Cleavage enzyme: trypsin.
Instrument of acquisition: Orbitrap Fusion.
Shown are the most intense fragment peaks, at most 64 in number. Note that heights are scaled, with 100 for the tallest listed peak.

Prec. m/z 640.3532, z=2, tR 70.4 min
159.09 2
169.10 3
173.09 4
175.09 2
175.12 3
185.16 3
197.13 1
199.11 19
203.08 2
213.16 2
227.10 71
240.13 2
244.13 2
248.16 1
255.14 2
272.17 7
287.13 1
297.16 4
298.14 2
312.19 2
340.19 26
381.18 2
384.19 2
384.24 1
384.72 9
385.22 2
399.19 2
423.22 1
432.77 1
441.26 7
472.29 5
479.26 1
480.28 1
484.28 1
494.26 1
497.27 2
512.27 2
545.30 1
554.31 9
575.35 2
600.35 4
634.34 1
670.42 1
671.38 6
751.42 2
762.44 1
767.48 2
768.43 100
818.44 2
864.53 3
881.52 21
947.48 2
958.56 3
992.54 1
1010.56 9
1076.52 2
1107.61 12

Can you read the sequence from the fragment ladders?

From precursor m/z 640.3532 and charge 2+, the neutral mass comes to 1278.692 Da.

With water plus a proton (19.018) as the starting point, the y ladder from the C-terminus reads:
y1 175.12: +156.10 = R
y2 272.17: +97.05 = P
y4 472.29: +200.12 = a gap (could be L/I + S, or T + V, in either order)
y5 600.35: +128.06 = Q
y6 671.38: +71.03 = A
y7 768.43: +97.05 = P
y8 881.52: +113.09 = L/I
y9 1010.56: +129.04 = E
y10 1107.61: +97.05 = P
Taking the last y ion from MH+ leaves 172.09 = a gap (could be A + T, in either order)

b series from the N-terminal end, starting value H+ (1.007):
b2 173.09: +172.08 = a gap (could be A + T, in either order)
b4 399.19: +226.10 = a gap (could be E + P, in either order)
b5 512.27: +113.08 = L/I

That gives [gap 172.08]PELPAQ[gap 200.12]PR; these steps do not settle the rest. L = Leu or Ile.

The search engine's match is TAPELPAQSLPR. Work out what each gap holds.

172.08: TA, 172.085 by calculation
200.12: SL, 200.116 by calculation
Whole peptide: calculated 1278.693 Da, measured 1278.692.

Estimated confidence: near certain
Identified fragments:
y_1: 175.12
y_2: 272.17
y_4: 472.29
y_5: 600.35
y_6: 671.38
y_7: 768.43
y_7++: 384.72
y_8: 881.52
y_8++: 441.26
y_9: 1010.56
y_10: 1107.61
y_10++: 554.31
b_2: 173.09
b_4: 399.19
b_5: 512.27
y_2-NH3: 255.14
y_7-NH3: 751.42
y_9-NH3++: 497.27
y_10-H2O++: 545.30
b_4-H2O: 381.18
b_5-H2O: 494.26
a_5: 484.28
internal AP: 169.10
internal PE-CO: 199.11
internal PE: 227.10
internal AQS: 287.13
internal PAQ: 297.16
internal APE: 298.14
internal PEL: 340.19
internal PAQS: 384.19